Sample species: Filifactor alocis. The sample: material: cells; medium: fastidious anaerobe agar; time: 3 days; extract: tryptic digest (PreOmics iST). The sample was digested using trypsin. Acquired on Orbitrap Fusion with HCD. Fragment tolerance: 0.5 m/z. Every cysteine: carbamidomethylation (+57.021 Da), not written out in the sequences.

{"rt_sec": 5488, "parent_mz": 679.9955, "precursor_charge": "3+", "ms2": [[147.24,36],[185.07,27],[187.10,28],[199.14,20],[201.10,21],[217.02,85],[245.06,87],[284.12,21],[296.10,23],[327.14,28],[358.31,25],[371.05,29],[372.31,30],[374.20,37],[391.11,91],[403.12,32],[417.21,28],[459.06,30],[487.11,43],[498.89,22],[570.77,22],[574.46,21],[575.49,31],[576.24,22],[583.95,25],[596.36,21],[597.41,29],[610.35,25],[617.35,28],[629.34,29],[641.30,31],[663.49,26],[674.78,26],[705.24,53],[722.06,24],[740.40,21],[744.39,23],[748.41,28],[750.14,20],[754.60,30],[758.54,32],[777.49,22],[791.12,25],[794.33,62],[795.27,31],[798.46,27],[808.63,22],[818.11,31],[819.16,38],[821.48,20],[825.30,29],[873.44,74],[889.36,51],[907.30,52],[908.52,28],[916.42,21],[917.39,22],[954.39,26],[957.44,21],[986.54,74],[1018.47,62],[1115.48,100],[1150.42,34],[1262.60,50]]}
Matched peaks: 147.24 -> y1 | 391.11 -> y3 | 576.24 -> y5 | 705.24 -> y6 | 889.36 -> y8 | 1018.47 -> y9 | 185.07 -> b2 | 794.33 -> b7 | 907.30 -> b8 | 575.49 -> b10^2 | 417.21 -> b4-H2O | 795.27 -> b7 isotope
Possible peptides:
#1 IAYSDEDLIEALENAPM[Oxidation]K	99%
Mods: oxidation on M17
Calculated monoisotopic mass: 2036.9612 Da
Precursor mass error: +1.7 ppm
Explained intensity: 24%
Species: Filifactor alocis
Observed mass: 2036.965 Da